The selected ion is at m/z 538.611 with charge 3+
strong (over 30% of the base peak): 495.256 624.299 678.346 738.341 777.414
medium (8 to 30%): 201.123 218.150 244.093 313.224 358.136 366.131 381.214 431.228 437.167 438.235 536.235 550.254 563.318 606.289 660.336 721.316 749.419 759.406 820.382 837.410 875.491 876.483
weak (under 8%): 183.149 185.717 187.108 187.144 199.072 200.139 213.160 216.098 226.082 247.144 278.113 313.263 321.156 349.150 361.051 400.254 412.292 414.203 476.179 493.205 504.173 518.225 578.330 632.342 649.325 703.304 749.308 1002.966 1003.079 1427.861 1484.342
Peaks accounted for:
* 218.150 = y2 +AK
* 381.214 = y3 +Y
* 438.235 = y4 +G
* 495.256 = y5 +G
* 624.299 = y6 +E
* 738.341 = y7 +N
* 837.410 = y8 +V
* 313.224 = b3 +KLA
* 400.254 = b4 +S
* 563.318 = b5 +Y
* 678.346 = b6 +D
* 777.414 = b7 +V
* 876.483 = b8 +V
* 200.139 = y2-H2O
* 201.123 = y2-NH3
* 606.289 = y6-H2O
* 721.316 = y7-NH3
* 820.382 = y8-NH3
* 660.336 = b6-H2O
* 759.406 = b7-H2O
* 749.419 = a7
* 216.098 = int NE-CO
* 226.082 = int NE-H2O
* 244.093 = int NE
* 278.113 = int GGY
* 349.150 = int GGYA
* 358.136 = int NEGG
* 366.131 = int SYD
* 437.167 = int ASYD
Peptide candidates: {"KLASYDVVNEGGYAK": "99%"}
Elemental formula: C72H112N18O24; Monoisotopic mass: 1612.8097 Da; Matched intensity: 81%; From protein: Chaperone protein DnaK (dnaK, Q8KEP3); Position in protein: 85-99; Protein's organism: Chlorobaculum tepidum; Neutral mass: 1612.811 Da

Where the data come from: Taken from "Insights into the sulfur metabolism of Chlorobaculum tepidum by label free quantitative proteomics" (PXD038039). The origin of the sample is Chlorobaculum tepidum TLS. The sample: material: whole cell lysate; time: 40 hours post incubation. The proteins underwent trypsin digestion. Fragmentation method: HCD.